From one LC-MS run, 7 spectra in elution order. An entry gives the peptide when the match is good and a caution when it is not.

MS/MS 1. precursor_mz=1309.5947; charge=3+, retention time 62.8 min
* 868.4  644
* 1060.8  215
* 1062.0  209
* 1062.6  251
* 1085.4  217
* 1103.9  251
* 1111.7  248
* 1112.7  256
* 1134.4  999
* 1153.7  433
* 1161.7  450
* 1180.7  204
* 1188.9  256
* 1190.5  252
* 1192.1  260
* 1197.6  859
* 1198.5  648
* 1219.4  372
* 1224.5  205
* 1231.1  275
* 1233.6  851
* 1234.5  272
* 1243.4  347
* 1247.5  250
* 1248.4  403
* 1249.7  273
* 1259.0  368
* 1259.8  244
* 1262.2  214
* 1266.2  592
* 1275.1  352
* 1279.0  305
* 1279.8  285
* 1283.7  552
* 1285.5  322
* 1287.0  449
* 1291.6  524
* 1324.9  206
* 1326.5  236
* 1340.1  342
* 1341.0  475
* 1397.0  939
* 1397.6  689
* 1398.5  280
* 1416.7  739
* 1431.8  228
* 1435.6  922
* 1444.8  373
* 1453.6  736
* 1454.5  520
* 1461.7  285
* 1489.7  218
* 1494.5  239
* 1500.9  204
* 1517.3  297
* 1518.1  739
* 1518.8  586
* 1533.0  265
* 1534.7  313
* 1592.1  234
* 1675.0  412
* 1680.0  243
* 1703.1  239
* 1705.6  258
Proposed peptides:
1) RAAC[Carbamidomethyl]EQLHQQQQQQQEETTAATLLLQGEEEGEED as its M+1 isotope: 0.75
Peak annotations: {"1134.4": "y(10)", "1247.5": "y(11)", "1461.7": "y(13)", "1060.8": "b(17)++", "1111.7": "b(18)++", "1197.6": "b(20)++", "1283.7": "b(22)++", "1340.1": "b(23)++", "1397.0": "b(24)++", "1453.6": "b(25)++", "1517.3": "b(26)++", "1675.0": "b(29)++"}

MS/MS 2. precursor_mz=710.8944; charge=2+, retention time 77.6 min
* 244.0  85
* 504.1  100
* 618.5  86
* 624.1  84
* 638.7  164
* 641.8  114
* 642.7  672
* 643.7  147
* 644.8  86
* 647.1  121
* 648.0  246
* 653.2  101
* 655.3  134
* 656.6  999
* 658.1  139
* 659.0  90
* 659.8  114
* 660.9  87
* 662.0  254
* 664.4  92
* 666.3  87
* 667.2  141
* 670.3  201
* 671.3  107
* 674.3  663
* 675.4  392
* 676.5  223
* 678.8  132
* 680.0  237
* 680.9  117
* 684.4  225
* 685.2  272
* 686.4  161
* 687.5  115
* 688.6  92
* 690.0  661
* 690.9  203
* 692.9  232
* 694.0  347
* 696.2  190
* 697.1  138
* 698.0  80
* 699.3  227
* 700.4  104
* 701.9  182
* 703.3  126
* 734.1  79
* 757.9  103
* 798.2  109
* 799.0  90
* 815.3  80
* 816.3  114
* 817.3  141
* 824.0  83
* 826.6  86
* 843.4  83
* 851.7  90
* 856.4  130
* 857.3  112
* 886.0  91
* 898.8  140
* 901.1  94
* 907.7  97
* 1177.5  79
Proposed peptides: none found

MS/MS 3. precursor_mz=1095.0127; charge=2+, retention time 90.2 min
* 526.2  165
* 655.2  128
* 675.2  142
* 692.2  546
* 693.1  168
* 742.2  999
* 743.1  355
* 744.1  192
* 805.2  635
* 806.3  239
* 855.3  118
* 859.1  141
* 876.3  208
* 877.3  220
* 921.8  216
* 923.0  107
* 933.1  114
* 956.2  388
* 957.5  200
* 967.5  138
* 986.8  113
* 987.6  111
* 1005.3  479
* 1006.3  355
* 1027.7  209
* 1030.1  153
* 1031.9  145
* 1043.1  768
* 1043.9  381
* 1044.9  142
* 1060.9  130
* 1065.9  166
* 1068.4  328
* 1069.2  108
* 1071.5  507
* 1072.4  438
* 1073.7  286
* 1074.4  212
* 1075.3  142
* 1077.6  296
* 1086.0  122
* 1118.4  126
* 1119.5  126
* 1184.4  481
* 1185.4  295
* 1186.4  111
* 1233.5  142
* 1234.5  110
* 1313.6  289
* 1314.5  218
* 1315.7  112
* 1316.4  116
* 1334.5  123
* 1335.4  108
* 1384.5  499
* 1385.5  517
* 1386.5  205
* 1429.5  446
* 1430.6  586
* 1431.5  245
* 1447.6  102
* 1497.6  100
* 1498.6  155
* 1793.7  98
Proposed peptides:
1) [Carbamidomethyl]-TAFDEAIAELDTLSEESYK: 0.65
2) TAFD[Carbamidomethyl]EAIAELDTLSEESYK: 0.05
3) TAFDE[Carbamidomethyl]AIAELDTLSEESYK: 0.05
Peak annotations (top candidate): {"526.2": "y(4)", "655.2": "y(5)", "742.2": "y(6)", "855.3": "y(7)", "956.2": "y(8)", "1071.5": "y(9)", "1184.4": "y(10)", "1313.6": "y(11)", "1384.5": "y(12)", "1497.6": "y(13)", "692.2": "b(6)", "805.2": "b(7)", "876.3": "b(8)", "1005.3": "b(9)", "1118.4": "b(10)", "1233.5": "b(11)", "1334.5": "b(12)", "1447.6": "b(13)", "675.2": "b(6)-NH3", "1316.4": "b(12)-H2O", "1429.5": "b(13)-H2O", "1086.0": "p-H2O++", "693.1": "b(6) 13C", "743.1": "y(6) 13C", "806.3": "b(7) 13C", "1006.3": "b(9) 13C", "1072.4": "y(9) 13C", "1185.4": "y(10) 13C", "1234.5": "b(11) 13C", "1314.5": "y(11) 13C", "1335.4": "b(12) 13C", "1385.5": "y(12) 13C"}

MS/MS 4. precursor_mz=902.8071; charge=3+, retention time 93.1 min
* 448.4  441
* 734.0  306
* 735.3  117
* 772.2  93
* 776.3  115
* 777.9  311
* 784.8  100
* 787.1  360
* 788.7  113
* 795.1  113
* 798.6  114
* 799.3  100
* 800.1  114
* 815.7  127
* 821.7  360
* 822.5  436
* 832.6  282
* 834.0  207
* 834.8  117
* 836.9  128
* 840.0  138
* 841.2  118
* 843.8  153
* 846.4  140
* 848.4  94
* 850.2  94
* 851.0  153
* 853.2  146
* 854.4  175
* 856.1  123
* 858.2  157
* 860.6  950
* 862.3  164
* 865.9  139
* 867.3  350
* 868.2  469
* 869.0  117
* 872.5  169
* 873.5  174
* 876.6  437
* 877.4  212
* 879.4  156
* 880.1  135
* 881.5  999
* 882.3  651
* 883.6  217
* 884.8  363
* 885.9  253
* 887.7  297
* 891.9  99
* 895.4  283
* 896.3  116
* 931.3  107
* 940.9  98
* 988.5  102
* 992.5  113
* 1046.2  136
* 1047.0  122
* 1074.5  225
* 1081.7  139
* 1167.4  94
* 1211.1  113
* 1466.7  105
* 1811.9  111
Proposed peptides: no peptide assigned

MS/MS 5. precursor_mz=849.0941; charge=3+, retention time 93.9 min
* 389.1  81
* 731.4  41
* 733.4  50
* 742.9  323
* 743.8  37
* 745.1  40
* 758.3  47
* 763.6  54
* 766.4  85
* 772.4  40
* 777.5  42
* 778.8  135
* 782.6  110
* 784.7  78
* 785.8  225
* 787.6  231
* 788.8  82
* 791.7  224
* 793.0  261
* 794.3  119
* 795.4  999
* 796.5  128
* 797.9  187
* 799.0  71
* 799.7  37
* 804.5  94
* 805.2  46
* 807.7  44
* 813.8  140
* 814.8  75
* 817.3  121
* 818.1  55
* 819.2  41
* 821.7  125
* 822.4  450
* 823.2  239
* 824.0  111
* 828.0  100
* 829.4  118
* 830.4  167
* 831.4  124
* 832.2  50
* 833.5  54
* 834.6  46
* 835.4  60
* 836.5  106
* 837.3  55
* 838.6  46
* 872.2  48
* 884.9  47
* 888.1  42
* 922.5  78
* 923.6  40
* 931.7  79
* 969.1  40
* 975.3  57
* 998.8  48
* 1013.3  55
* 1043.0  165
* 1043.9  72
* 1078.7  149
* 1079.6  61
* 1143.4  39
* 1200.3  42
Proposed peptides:
1) LSSVASNGGGAGGAGGGAAGDKDTKSGPLK as its M+1 isotope: 0.60
Peak annotations: {"822.4": "y(19)++", "830.4": "b(10)", "794.3": "y(18)++ or b(29)-H2O+++"}

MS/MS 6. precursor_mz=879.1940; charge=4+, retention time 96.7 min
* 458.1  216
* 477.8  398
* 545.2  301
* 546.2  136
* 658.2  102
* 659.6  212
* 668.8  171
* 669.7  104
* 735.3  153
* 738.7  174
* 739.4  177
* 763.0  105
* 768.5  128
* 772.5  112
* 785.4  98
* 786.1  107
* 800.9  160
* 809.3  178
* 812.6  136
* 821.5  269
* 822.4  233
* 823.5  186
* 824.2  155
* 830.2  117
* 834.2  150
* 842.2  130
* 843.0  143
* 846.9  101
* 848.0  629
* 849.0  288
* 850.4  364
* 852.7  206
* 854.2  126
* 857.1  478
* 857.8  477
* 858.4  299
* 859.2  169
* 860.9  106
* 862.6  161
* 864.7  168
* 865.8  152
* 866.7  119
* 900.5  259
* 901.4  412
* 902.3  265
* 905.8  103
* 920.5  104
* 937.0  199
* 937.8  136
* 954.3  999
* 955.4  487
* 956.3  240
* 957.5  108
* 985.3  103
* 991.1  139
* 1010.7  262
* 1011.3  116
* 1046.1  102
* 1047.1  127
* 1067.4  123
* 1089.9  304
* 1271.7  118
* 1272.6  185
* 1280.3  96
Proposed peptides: no reliable match

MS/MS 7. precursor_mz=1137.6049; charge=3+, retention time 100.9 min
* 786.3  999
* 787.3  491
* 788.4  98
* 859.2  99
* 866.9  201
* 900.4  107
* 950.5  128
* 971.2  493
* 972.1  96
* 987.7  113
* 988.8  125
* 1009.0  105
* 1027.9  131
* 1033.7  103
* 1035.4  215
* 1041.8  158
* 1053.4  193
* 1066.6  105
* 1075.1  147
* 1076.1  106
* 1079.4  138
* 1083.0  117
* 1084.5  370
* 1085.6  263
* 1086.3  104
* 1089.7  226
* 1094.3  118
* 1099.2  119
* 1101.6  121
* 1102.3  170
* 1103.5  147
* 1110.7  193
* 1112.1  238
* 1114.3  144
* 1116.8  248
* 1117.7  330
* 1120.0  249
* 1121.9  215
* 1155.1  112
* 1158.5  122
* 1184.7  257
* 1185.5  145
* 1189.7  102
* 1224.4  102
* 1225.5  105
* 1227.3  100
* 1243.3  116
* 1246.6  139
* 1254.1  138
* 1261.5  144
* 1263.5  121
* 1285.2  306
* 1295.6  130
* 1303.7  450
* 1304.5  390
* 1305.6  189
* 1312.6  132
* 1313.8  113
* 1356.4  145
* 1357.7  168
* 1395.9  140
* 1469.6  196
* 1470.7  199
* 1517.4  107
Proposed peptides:
1) EATTLANGVLASLN[Deamidated]LPAAIEDVSGDTVPQSILTK as its M+1 isotope: 0.60
Peak annotations: {"786.3": "y(7)", "1101.6": "y(10)", "1158.5": "y(11)", "971.2": "y(19)++", "1469.6": "b(15)", "1033.7": "b(21)++", "1083.0": "b(22)++", "1155.1": "b(24)++", "1312.6": "b(27)++", "1117.7": "b(23)-H2O++", "1303.7": "b(27)-H2O++", "787.3": "y(7) 13C", "1470.7": "b(15) 13C"}

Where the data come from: Proteins were subjected to digestion with trypsin. Fragmentation technique: CID. Fragment m/z values are accurate only to about 0.5.